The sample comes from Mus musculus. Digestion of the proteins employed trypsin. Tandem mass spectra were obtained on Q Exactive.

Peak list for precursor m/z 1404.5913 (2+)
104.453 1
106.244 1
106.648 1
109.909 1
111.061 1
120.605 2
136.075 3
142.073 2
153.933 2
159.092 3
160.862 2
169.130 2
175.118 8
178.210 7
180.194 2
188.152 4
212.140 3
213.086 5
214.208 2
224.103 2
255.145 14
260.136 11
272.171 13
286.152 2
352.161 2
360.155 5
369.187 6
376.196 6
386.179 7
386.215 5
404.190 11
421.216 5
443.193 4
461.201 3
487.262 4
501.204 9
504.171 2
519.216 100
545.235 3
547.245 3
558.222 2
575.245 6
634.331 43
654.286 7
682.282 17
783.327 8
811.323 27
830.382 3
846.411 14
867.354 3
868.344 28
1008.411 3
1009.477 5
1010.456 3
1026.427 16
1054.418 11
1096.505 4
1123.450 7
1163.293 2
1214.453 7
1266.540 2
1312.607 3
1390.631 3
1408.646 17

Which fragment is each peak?
y1	175.118
y2	272.171
y3	386.215
y4	487.262
y5	634.331
y7	846.411
y8	1009.477
y9	1096.505
y13	1408.646
b1	260.136
b3	404.190
b4	519.216
b5	682.282
b6	811.323
b7	868.344
b8	1054.418
b9	1214.453
y2-NH3	255.145
y3-NH3	369.187
y13-H2O	1390.631
b3-H2O	386.179
b4-H2O	501.204
a3	376.196
a5	654.286
a6	783.327
a8	1026.427
internal PD	213.086
internal PDF	360.155
internal PDFT	461.201
internal PDFTN	575.245
immonium Y	136.075
immonium W	159.092

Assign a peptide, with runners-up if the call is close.
[+144.1021]-DGSDYEGWC[+57.0215]WPGSASYPDFTNPR (confidence 99%)

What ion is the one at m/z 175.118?
m/z 175.118: y1, the last residue (R), charge 1+.

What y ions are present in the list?
y1, y2, y3, y4, y5, y7, y8, y9 and y13.